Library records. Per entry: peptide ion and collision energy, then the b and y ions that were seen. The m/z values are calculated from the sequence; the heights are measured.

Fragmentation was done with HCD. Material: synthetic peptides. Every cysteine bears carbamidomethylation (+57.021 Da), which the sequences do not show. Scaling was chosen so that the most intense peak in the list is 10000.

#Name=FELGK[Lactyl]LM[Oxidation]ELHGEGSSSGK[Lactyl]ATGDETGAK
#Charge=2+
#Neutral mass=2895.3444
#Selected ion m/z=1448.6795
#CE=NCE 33
   Ion m/z      Abund Annotation
    275.17       6035         y3
    277.12       6372         b2
    376.22       5625         y4
    505.26       7036         y5
    677.31       6553         y7
    778.36       8545         y8
    849.39      10000         y9
   1193.56       3916        y12
   1610.71       6606        y17
   1860.86       3857        y19
//

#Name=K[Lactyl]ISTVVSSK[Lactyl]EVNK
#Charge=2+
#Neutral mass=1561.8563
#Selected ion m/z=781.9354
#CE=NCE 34
   Ion m/z      Abund Annotation
    147.11       5054         y1
    261.16       2607         y2
    314.21       5791         b2
    360.22       1753         y3
    401.24       4216         b3
    489.27       2294         y4
    689.38       1384         y5
    776.41       1798         y6
    863.45       6001         y7
    962.52       6992         y8
   1061.58       2070         y9
   1162.63       2001        y10
   1249.66      10000        y11
   1362.75       1010        y12
//

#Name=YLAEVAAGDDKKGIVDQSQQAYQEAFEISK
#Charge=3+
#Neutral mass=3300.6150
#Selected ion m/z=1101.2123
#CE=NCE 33
   Ion m/z      Abund Annotation
    147.11       4578         y1
    234.14       7046         y2
    277.15      10000         b2
    347.23       7017         y3
    348.19       5869         b3
    477.23       3538         b4
    623.34       4011         y5
    694.38       2620         y6
    823.42       3755         y7
    823.43       3755     b16^2+
    951.48       4673         y8
   1114.54       6455         y9
   1185.58       3696        y10
   1313.64       5122        y11
   1528.73       3943        y13
//

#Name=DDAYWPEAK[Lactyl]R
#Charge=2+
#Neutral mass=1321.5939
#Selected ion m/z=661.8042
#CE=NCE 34
   Ion m/z      Abund Annotation
    175.12        863         y1
    231.06       2339         b2
    302.10       4585         b3
    336.69        496      y5^2+
    375.24        203         y2
    429.73         92      y6^2+
    446.27        905         y3
    465.16        513         b4
    575.31        363         y4
    651.24        386         b5
    672.37      10000         y5
    858.45       3552         y6
   1021.51        789         y7
   1092.55        135         y8
//